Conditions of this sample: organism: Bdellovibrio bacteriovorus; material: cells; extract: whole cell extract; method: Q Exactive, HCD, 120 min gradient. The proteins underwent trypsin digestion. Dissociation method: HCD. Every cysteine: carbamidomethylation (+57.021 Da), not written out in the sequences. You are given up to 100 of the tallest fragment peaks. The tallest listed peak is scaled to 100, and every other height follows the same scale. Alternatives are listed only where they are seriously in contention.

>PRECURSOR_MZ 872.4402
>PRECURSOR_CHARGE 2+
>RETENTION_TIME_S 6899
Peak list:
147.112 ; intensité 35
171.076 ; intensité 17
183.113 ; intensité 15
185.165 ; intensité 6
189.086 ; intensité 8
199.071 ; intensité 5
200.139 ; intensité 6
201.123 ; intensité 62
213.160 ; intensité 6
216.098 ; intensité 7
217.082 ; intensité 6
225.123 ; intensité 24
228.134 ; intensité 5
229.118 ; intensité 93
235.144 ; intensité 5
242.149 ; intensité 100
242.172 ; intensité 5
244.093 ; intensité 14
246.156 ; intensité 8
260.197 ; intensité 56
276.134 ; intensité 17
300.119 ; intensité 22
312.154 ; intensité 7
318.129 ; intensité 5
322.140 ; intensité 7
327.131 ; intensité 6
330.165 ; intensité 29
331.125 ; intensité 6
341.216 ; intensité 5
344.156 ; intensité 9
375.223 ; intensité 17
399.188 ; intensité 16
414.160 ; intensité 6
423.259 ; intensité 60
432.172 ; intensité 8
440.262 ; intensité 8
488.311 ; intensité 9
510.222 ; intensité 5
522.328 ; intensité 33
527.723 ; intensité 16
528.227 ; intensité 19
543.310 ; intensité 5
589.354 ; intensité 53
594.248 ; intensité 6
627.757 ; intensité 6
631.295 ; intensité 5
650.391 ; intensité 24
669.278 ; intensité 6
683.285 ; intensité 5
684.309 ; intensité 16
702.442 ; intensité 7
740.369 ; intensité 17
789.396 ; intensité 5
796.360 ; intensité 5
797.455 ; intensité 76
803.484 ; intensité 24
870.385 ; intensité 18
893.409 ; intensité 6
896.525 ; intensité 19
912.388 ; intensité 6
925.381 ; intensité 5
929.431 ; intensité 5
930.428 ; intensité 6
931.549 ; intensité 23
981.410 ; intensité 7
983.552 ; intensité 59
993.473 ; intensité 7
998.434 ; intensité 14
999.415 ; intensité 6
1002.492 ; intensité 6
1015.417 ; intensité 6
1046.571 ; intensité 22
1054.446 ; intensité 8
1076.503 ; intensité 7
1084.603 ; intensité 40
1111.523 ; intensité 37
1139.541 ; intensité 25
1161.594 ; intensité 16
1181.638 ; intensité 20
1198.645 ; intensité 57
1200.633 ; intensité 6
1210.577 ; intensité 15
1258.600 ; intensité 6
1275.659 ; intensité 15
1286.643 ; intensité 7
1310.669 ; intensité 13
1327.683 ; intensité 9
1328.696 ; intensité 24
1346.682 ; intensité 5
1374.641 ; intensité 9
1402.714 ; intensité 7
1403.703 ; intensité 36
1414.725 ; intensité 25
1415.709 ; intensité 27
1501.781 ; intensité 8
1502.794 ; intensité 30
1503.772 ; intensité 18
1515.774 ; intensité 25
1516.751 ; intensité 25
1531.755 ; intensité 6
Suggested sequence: VETSENTSVFQVYLK (confidence 0.99)
Modified residues: none
Molecular formula: C78H122N18O27
Monoisotopic mass: 1742.8727 Da
Precursor mass error: -3.9 ppm
Backbone bonds with an ion: 13 of 14
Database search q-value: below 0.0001
Source protein: Outer membrane lipoprotein-sorting protein (B9G79_03570, A0A1Z3N5E8)
Position in protein: 44-58
Protein's organism: Bdellovibrio bacteriovorus
Order taken from the database: V1-E2
Matched peaks: y1+ at 147.112, int(TS-H2O) at 171.076, int(TS) at 189.086, int(SE-H2O) at 199.071, int(QV-CO) at 200.139, a2+ at 201.123, int(NT) at 216.098, int(SE) at 217.082, int(QV) at 228.134, b2+ at 229.118, int(EN) at 244.093, y2+ at 260.197, int(FQ) at 276.134, int(ETS-H2O) at 300.119, b3-H2O+ at 312.154, int(ETS) at 318.129, b3+ at 330.165, int(SEN) at 331.125, b4-H2O+ at 399.188, y3+ at 423.259, int(TSEN) at 432.172, y4+ at 522.328, b5-H2O+ at 528.227, y5+ at 650.391, y6+ at 797.455, y7+ at 896.525, b9-H2O+ at 929.431, b9-H2O+ iso1 at 930.428, y8+ at 983.552, y9+ at 1084.603, y10+ at 1198.645, y11-NH3+ at 1310.669, y11+ at 1327.683, y12+ at 1414.725, y13+ at 1515.774